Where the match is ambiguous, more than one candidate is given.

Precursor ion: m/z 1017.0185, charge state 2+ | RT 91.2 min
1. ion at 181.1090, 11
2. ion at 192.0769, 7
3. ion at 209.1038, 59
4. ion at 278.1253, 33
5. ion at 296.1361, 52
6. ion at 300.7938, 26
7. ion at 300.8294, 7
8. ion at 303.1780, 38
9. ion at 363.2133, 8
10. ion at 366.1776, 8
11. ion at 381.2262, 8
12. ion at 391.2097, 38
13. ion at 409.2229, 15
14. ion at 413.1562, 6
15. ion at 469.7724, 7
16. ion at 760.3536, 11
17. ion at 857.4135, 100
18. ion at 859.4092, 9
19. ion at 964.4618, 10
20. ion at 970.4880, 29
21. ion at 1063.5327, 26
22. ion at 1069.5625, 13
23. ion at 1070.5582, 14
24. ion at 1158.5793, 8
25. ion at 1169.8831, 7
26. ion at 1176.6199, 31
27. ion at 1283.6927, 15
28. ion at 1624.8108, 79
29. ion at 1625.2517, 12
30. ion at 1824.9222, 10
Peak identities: {"303.1780": "y2 +QR", "760.3536": "y7", "857.4135": "y8 +P", "970.4880": "y9 +L", "1069.5625": "y10 +V", "1283.6927": "y12 +TL", "1624.8108": "y15 +PED", "1824.9222": "y17 +SL", "209.1038": "b2 +AH", "296.1361": "b3 +S", "409.2229": "b4 +L", "964.4618": "b9", "1063.5327": "b10 +V", "1176.6199": "b11 +L", "278.1253": "b3-H2O", "391.2097": "b4-H2O", "181.1090": "a2", "381.2262": "a4", "1070.5582": "y10 M+1"}
Leading candidate: AHSLPEDTLVLPPASSDQR (99%)
PTMs: none; Molecular formula: C87H141N25O31; Mass error: -0.0 ppm; Intensity explained: 85%; From protein: 60 kDa lysophospholipase (Aspg, O88202); Residues: 53-71; Observed mass: 2032.022 Da; Residues the ladder does not order: A1-H2, P5-D7, T8-L9, P13-D17, Q18-R19

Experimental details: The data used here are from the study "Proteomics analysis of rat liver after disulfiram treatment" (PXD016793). Sample species: Rattus norvegicus. Sample details: strain: Sprague-Dawley; material: liver; treatment: disulfiram; dose: 100 mg/kg body weight; medium: standard diet; time: 12 weeks. The protease used was trypsin. Instrument = Q Exactive; fragmentation = HCD.